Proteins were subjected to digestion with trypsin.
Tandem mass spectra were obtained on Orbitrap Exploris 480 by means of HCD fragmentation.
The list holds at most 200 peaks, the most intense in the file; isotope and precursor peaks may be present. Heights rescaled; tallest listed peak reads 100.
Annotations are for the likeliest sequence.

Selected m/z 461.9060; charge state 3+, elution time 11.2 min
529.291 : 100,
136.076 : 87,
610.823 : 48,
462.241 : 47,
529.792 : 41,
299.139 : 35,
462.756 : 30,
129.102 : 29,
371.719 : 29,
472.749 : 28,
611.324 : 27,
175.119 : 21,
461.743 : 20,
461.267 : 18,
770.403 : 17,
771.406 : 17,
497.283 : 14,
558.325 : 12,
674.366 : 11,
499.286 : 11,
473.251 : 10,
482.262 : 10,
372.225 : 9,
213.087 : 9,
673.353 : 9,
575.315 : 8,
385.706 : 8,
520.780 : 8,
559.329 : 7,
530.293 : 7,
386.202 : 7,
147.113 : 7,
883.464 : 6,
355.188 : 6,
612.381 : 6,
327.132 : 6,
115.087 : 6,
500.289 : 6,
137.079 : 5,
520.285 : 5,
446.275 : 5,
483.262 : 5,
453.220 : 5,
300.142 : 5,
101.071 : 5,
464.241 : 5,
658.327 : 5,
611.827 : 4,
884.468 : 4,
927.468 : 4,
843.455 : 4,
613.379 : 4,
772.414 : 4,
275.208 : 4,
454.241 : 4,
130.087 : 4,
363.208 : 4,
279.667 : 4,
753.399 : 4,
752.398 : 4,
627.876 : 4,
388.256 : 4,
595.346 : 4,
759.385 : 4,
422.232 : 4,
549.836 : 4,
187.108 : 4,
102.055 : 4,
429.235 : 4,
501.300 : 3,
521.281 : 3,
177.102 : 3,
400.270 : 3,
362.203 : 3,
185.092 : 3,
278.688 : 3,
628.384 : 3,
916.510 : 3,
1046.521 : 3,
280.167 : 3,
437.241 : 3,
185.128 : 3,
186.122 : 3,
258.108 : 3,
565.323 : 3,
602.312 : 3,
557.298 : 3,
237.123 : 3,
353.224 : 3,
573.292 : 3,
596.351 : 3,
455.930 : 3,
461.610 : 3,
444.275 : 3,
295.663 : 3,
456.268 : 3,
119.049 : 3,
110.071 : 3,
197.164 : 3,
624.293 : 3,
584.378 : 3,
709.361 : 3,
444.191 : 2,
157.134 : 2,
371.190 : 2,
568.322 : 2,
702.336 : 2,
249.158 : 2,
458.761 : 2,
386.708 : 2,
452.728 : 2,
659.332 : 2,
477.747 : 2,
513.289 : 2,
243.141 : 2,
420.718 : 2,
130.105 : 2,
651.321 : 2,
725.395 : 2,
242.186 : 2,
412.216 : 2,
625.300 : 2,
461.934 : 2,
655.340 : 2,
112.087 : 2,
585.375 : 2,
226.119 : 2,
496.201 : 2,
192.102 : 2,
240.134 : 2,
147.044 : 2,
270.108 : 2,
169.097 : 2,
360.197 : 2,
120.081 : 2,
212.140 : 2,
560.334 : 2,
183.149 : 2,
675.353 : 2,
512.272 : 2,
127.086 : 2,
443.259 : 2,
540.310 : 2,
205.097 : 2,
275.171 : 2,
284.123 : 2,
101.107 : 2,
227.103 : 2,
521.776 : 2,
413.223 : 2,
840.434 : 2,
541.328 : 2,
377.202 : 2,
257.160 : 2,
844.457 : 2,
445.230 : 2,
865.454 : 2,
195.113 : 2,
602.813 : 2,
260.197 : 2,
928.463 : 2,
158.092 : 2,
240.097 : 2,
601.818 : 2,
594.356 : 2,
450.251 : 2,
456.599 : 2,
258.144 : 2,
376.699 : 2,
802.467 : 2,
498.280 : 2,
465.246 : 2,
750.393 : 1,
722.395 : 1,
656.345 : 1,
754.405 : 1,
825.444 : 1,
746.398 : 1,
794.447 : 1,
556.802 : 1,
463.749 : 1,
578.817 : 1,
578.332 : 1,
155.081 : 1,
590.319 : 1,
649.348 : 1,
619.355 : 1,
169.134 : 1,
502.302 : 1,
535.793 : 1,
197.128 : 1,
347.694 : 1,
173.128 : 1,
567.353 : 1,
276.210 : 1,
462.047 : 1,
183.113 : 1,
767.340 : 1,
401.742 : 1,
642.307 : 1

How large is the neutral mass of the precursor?
The value is 1382.696 Da, the product of (m/z − 1.00728) and 3.

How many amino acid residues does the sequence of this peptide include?
Number of residues: 11.

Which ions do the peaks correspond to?
101.11  imm K
102.06  imm E
112.09  imm R-NH3
136.08  imm Y
137.08  imm Y+i
158.09  y1-NH3
175.12  y1
278.69  y4(2+)
299.14  a2
300.14  a2+i
327.13  b2
363.21  y6-NH3(2+)
371.72  y6(2+)
372.23  y6(2+)+i
400.27  y3
420.72  y7-NH3(2+)
429.24  y7(2+)
463.75  y8-H2O(2+)
472.75  y8(2+)
473.25  y8(2+)+i
520.29  y9-H2O(2+)
520.78  y9-NH3(2+)
521.28  y9-NH3(2+)+i
529.29  y9(2+)
529.79  y9(2+)+i
530.29  y9(2+)+2i
601.82  y10-H2O(2+)
602.31  y10-NH3(2+)
602.81  y10-NH3(2+)+i
610.82  y10(2+)
611.32  y10(2+)+i
611.83  y10(2+)+2i
840.43  y7-NH3
927.47  y8-NH3
928.46  y8-NH3+i

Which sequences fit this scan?
YYLSDGERPKR (99%)
Likely also present: KLEQLPDGPEKK/3 at m/z 461.26, with y1 147.11, b2 242.19, y2 275.21, b4 499.29, y4 501.30, y5 558.33, y6 673.35, y7 770.40